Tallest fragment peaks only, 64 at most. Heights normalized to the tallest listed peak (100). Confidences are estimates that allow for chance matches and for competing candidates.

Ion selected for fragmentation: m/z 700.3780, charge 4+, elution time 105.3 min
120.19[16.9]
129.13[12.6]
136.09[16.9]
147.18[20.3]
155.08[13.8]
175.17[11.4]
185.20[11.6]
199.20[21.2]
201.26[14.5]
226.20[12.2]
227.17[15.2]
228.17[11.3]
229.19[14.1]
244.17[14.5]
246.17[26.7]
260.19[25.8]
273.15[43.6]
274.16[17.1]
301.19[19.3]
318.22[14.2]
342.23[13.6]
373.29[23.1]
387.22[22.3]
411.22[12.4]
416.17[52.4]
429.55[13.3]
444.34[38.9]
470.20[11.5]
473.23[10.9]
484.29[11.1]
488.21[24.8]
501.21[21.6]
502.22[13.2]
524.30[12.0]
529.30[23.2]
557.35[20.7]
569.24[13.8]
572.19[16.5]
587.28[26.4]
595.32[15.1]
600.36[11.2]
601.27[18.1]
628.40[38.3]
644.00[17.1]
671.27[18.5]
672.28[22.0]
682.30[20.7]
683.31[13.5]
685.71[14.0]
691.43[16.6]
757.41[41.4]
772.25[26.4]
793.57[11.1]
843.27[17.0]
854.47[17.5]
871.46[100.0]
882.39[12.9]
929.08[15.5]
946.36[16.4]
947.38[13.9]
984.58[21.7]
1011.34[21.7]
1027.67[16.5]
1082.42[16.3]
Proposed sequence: C(+57.02)LLLDEPTSALDIAHQVDVLALVHR (probable)
Mods: carbamidomethylation on C1
Elemental formula: C123H204N34O38S
Mass error: +1.2 ppm
Bond coverage: 8 of 24
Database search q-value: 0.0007
Neutral mass: 2797.483 Da
Order taken from the database: C1-L3, L4-T8, S9-L11, D12-A14, H15-L20, V23-H24
Peak identities: 175.17 (y1), 246.17 (a2), 387.22 (b3), 411.22 (y3), 524.30 (y4), 595.32 (y5), 644.00 (y11²⁺), 691.43 (y6-NH3), 793.57 (y14²⁺), 929.08 (y17²⁺), 1082.42 (b10-H2O)

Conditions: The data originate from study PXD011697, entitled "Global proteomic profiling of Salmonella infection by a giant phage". The sample comes from Salmonella phage SPN3US. Conditions of this sample: material: cells; medium: M9CA medium with glucose. The digest was prepared with trypsin. The spectra were recorded on Orbitrap Fusion Lumos. Expect fragment mass errors of up to 0.5 m/z.